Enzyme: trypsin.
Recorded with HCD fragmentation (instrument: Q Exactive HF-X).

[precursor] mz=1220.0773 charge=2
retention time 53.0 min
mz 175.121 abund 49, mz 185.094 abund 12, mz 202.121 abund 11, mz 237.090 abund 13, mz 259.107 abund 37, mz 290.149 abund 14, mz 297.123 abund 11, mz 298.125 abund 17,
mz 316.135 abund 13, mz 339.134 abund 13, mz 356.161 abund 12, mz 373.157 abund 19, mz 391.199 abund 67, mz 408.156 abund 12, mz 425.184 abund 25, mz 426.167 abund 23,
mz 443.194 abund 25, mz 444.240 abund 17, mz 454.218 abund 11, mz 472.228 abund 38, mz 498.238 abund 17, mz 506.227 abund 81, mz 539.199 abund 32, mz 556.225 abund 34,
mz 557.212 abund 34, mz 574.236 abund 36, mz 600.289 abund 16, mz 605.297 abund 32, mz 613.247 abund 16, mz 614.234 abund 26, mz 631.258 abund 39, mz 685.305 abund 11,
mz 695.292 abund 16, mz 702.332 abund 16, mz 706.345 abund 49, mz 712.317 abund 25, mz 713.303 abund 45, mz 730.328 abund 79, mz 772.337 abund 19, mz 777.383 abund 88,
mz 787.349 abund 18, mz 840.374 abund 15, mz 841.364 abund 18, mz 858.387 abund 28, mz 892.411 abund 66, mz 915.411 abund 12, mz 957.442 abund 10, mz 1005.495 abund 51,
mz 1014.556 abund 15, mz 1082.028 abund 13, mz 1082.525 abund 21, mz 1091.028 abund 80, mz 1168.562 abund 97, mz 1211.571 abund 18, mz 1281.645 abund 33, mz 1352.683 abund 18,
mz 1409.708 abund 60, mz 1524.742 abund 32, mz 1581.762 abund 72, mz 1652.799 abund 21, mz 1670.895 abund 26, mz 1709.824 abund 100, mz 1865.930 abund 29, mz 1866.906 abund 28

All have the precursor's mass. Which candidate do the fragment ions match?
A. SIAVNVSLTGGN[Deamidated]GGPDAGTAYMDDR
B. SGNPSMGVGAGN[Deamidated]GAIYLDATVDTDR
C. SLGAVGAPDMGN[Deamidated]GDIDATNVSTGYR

Option B: SGNPSMGVGAGN[Deamidated]GAIYLDATVDTDR.

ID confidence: 0.99
Fragment matches: y1 at 175.121, y2 at 290.149, y3 at 391.199, y4 at 506.227, y5 at 605.297, y6 at 706.345, y7 at 777.383, y8 at 892.411, y9 at 1005.495, y10 at 1168.562, y11 at 1281.645, y12 at 1352.683, y13 at 1409.708, y14 at 1524.742, y15 at 1581.762, y16 at 1652.799, y17 at 1709.824, y22++ at 1091.028, b3 at 259.107, b4 at 356.161, b5 at 443.194, b6 at 574.236, b7 at 631.258, b8 at 730.328, b9 at 787.349, b10 at 858.387, b11 at 915.411, y22-H2O++ at 1082.028, b4-NH3 at 339.134, b5-H2O at 425.184, b5-NH3 at 426.167, b6-H2O at 556.225, b6-NH3 at 557.212, b7-H2O at 613.247, b7-NH3 at 614.234, b8-H2O at 712.317, b8-NH3 at 713.303, b10-H2O at 840.374, b10-NH3 at 841.364, a8 at 702.332, int(PS) at 185.094, int(PSM-H2O) at 298.125, int(PSM) at 316.135, int(PSMG) at 373.157, int(PSMGV) at 472.228, y22-H2O++ iso1 at 1082.525